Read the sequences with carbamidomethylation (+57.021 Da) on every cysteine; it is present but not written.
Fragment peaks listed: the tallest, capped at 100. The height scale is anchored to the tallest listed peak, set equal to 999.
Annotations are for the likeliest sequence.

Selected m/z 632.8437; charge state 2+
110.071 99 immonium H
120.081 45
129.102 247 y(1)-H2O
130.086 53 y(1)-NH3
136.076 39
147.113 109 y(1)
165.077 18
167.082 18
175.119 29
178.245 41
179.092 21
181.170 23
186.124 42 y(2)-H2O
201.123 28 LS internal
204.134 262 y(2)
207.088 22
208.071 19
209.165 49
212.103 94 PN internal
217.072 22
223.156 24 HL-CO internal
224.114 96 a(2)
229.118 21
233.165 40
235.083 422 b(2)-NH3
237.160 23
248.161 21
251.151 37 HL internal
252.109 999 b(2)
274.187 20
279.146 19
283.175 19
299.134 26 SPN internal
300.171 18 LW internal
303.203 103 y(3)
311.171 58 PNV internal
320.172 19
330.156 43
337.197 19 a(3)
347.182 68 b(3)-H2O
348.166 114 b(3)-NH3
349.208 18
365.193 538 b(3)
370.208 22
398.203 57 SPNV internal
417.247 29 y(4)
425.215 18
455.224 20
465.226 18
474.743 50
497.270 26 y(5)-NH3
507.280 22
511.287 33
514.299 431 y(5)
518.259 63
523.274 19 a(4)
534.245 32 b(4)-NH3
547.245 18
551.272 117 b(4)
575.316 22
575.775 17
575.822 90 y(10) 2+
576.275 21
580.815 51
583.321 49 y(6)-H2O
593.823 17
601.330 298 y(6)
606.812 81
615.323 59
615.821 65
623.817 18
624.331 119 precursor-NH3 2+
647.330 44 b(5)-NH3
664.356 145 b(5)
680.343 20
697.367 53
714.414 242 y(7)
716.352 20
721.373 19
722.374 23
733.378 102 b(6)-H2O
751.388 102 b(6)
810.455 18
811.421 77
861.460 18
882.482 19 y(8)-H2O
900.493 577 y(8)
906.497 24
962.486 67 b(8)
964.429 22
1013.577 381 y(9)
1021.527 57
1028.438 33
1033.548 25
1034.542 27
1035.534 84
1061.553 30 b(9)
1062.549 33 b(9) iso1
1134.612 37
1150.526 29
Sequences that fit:
* NHLWLSPNVGK 99%
Molecular formula: C58H89N17O15; Calculated mass: 1263.6724 Da; Mass error: +0.3 ppm; Share of listed intensity explained: 78%; Bond coverage: 10 of 10

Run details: The sample was sourced from Prevotella intermedia ATCC 25611 = DSM 20706. Conditions of this sample: strain: ATCC 25611. The protease here was trypsin. Instrument used: Orbitrap Fusion Lumos.